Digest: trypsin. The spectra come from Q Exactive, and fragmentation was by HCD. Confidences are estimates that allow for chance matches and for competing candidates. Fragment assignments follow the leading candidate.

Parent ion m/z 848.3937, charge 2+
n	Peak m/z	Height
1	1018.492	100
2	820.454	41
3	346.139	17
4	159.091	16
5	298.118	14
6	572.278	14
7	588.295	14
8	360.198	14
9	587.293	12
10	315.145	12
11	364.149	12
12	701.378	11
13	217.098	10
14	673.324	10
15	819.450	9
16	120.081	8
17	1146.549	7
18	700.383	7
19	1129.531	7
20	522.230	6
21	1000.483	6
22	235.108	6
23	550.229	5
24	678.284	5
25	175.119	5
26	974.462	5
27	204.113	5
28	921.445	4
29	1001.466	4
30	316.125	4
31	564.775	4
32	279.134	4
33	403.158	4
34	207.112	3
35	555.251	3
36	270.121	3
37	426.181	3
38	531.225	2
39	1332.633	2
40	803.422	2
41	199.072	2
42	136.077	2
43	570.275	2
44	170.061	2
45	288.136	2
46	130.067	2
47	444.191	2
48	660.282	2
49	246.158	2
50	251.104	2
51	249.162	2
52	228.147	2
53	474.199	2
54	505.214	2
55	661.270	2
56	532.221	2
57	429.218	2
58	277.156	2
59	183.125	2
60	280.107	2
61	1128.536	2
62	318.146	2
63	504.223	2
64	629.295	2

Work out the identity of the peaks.
ion	m/z
y1	175.12
y2	246.16
y3	360.20
y5	572.28
y6	673.32
y8	921.45
y9	1018.49
y10	1146.55
y11	1332.63
b2	235.11
b3	364.15
b4	550.23
b5	678.28
y2-H2O	228.15
y5-NH3	555.25
y9-H2O	1000.48
y9-NH3	1001.47
y10-H2O	1128.54
y10-NH3	1129.53
y10-H2O++	564.78
b2-H2O	217.10
b3-H2O	346.14
b4-H2O	532.22
b5-H2O	660.28
a2	207.11
a4	522.23
internal WQ	315.15
internal SEW	403.16
Imm-F	120.08
Imm-W	159.09

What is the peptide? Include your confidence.
FSEWQPTFTPDNAR - 99%

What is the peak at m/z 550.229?
The annotation at m/z 550.229 is b4, which stands for the first 4 residues (FSEW), charge 1+.

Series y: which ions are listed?
y1, y2, y3, y5, y6, y8, y9, y10 and y11.

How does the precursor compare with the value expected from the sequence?
The error is +2.3 ppm, given a calculated m/z of 848.3917.